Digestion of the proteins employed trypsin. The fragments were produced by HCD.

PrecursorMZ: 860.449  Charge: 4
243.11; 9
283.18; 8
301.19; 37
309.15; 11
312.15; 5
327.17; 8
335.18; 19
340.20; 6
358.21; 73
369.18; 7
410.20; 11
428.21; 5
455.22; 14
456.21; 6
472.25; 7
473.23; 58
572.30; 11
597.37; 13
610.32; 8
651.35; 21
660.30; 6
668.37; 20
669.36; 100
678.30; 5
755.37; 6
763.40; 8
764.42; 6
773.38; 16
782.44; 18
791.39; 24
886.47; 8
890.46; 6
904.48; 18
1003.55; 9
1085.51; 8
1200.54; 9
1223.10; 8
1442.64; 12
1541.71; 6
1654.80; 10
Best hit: LPAGTTSYLVNQDDEEDLRLVDLVIPVN[Deamidated]GPGK
Probability correct: 0.90
Modifications: deamidation on N28 | Molecular formula: C151H244N38O53 | Theoretical neutral mass: 3437.7566 Da | Backbone bonds with an ion: 10 of 31 | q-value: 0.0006 | Neutral mass: 3437.767 Da | Order taken from the database: L1-Y8, N11-D22, L23-V24, P30-K32
Annotated peaks:
ion	m/z
y3	301.19
y4	358.21
y5	473.23
y6	572.30
y7	669.36
y7++	335.18
y8	782.44
b8	791.39
b9	904.48
b10	1003.55
b22++	1223.10
y3-H2O	283.18
y4-H2O	340.20
b7-H2O	610.32
b8-H2O	773.38
b9-H2O	886.47
a8	763.40
int. NQ	243.11
int. PVN[Deamidated]	312.15
int. PAGT	327.17
int. PVN[Deamidated]G	369.18
int. PAGTT	428.21